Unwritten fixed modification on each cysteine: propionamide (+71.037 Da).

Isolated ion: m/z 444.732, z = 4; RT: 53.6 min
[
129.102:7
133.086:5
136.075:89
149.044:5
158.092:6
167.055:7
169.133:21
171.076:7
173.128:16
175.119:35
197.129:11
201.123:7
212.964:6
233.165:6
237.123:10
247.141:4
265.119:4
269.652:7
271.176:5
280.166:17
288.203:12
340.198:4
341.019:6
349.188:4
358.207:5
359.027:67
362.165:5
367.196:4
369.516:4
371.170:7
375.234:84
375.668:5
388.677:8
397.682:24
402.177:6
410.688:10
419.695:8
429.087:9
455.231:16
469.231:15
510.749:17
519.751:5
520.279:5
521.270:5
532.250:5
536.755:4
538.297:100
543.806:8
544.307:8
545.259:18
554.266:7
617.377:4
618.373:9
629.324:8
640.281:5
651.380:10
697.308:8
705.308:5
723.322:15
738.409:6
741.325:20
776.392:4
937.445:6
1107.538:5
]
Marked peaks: {"y1 +R": 175.119, "y2 +L": 288.203, "y3 +S": 375.234, "y4 +Y": 538.297, "y4^2": 269.652, "y5 +L": 651.380, "y6 +S": 738.409, "b2 +TY": 265.119, "b3 +H": 402.177, "b5 +HT": 640.281, "b6 +T": 741.325, "b6^2": 371.170, "b7^2 +P": 419.695, "b8 +V": 937.445, "b8^2": 469.231, "b9^2 +T": 519.751, "y1-NH3": 158.092, "y2-NH3": 271.176, "y3-NH3": 358.207, "y4-H2O": 520.279, "y4-NH3": 521.270, "b6-H2O": 723.322, "b6-H2O^2": 362.165, "b7-H2O^2": 410.688, "b9-H2O^2": 510.749, "b10-H2O^2": 554.266, "a2": 237.123, "PV-CO internal": 169.133, "VT-CO internal": 173.128, "PV internal": 197.129, "VT internal": 201.123, "Imm-Y": 136.075}
Sequence: TYHHTTPVTSLYSLR, 0.99
Intensity explained: 65%
Taxon: Bos taurus
Precursor neutral mass: 1774.899 Da

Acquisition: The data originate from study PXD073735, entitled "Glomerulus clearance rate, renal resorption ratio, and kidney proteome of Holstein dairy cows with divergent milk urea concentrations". Material from Bos taurus was analysed. Sample conditions: strain: German Holstein; material: kidney cortex and medulla; medium: total mixed ration, 15% crude protein. Peptides were produced with trypsin as the protease. MS used: Q Exactive HF.